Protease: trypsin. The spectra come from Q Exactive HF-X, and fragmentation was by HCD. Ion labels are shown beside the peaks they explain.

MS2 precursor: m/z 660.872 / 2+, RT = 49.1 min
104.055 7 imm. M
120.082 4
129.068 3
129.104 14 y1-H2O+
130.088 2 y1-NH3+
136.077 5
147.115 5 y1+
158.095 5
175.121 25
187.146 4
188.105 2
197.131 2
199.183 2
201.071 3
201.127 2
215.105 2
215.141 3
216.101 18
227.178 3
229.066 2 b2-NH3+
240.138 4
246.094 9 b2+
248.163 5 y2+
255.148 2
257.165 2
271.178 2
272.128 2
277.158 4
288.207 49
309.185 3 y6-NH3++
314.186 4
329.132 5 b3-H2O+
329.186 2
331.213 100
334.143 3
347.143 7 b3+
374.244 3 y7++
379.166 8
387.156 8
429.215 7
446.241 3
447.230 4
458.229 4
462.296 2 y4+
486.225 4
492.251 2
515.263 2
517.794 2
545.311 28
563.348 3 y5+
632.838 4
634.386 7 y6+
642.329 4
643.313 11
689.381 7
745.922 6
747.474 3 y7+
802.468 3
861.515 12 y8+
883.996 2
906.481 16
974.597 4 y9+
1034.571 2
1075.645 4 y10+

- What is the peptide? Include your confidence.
  MNTINLATTITK (secure)
Probably mixed in: TNYLILTEKPSAAANFTK/3 at m/z 661.37, with 216.101: b2+; 379.166: b3+; 492.251: b4+; 906.481: y9+; 1034.571: y10+